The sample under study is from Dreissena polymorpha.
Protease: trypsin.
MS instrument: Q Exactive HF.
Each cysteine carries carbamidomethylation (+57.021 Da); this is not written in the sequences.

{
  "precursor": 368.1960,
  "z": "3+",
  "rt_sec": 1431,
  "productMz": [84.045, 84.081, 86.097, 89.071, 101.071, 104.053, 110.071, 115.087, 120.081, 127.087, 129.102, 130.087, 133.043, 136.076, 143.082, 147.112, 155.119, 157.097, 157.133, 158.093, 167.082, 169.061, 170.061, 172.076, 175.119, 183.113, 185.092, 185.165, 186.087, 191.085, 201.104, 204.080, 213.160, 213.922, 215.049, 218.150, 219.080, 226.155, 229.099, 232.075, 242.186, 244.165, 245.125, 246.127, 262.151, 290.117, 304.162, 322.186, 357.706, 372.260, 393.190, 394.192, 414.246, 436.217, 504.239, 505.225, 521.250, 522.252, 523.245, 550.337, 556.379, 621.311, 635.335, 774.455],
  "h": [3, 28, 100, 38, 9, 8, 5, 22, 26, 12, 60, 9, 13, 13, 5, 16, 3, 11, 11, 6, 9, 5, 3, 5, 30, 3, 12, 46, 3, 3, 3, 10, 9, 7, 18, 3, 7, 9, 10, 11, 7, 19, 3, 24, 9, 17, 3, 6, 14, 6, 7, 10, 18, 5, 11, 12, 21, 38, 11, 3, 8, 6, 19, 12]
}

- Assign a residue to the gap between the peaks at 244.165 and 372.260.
  The gap is 128.095, which matches lysine (K), residue mass 128.095.

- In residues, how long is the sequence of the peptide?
  Residues: 10.

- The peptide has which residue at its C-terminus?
  It is lysine (K).

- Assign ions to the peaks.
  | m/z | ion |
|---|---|
| 147.112 | y1+ |
| 244.165 | y2+ |
| 372.260 | y3+ |
| 556.379 | y5+ |
| 774.455 | y7+ |
| 232.075 | b2+ |
| 129.102 | y1-H2O+ |
| 130.087 | y1-NH3+ |
| 226.155 | y2-H2O+ |
| 204.080 | a2+ |
| 290.117 | int(SMA) |
| 84.081 | imm(K-NH3) |
| 86.097 | imm(L/I) |
| 104.053 | imm(M) |
| 133.043 | imm(C(cam)) |

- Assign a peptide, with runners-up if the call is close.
  ACPSMALKPK
Reliability: 99%

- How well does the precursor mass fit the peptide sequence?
  The error is -1.2 ppm, given a calculated m/z of 368.1964.